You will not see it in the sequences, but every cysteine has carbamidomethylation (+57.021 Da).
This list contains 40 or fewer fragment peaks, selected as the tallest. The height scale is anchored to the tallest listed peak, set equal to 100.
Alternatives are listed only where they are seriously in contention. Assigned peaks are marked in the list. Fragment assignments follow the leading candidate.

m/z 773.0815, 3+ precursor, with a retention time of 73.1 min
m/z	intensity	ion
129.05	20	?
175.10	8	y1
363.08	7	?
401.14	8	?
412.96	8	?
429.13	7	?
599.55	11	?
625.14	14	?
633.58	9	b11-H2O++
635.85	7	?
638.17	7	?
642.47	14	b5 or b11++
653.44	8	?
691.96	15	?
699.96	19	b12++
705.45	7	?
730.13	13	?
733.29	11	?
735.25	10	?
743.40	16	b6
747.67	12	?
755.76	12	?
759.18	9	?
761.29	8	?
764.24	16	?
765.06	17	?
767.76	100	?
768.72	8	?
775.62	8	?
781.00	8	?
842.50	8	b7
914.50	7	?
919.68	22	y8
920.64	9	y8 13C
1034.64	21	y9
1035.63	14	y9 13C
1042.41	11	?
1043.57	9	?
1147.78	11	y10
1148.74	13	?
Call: [Carbamyl]-RNEAQTVAEKLDGQSFVLIR (0.35); alternatively none of these (0.65)
Precursor neutral mass: 2316.223 Da

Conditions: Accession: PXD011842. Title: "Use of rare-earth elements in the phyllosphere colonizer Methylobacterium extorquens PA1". The sample originates from Methylorubrum extorquens PA1. Peptides were generated by digestion with trypsin. Precursors were fragmented using HCD; instrument: Orbitrap Fusion. Fragment masses are of low resolution, good to about 0.5 m/z.